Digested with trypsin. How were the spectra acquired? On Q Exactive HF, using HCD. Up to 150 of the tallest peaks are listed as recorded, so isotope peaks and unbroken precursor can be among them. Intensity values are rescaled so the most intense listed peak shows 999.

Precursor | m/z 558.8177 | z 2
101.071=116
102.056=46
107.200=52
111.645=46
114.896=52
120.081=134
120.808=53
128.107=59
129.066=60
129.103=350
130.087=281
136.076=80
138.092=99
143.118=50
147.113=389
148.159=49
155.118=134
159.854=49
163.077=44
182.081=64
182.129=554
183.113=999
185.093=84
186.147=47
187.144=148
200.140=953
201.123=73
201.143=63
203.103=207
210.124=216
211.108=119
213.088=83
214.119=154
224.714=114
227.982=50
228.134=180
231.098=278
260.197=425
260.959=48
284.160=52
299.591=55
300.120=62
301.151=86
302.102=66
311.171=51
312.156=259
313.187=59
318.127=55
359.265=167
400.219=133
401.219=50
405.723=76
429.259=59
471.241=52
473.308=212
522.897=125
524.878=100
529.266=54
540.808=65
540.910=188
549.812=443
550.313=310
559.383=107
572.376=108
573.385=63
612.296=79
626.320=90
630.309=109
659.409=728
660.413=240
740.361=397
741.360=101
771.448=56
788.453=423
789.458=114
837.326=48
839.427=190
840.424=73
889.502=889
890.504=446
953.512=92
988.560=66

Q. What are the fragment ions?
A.
y1: 147.113
y2: 260.197
y3: 359.265
y4: 473.308
y5: 572.376
y6: 659.409
y7: 788.453
y8: 889.502
y9: 988.560
b2: 228.134
y1-18: 129.103
y1-17: 130.087
b2-18: 210.124
b2-17: 211.108
b3-18: 311.171
b3-17: 312.156
b6-18: 626.320
b7-18: 740.361
b8-18: 839.427
a1: 101.071
a2: 200.140
parent-18^2: 549.812
int VT-18: 183.113
int VT: 201.123
int TE-28: 203.103
int TE-18: 213.088
int VN: 214.119
int TE: 231.098
int TES-18: 300.120
int SVN: 301.151
int VNV: 313.187
int TES: 318.127
int SVNV: 400.219
imm(E): 102.056
a2 isotope: 201.143
int SVNV isotope: 401.219
parent-18^2 isotope: 550.313
y6 isotope: 660.413
b7-18 isotope: 741.360
y7 isotope: 789.458
b8-18 isotope: 840.424
y8 isotope: 890.504

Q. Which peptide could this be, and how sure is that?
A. QVTESVNVLK - 99%

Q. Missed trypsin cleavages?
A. None present.

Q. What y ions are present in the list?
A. y1, y2, y3, y4, y5, y6, y7, y8 and y9.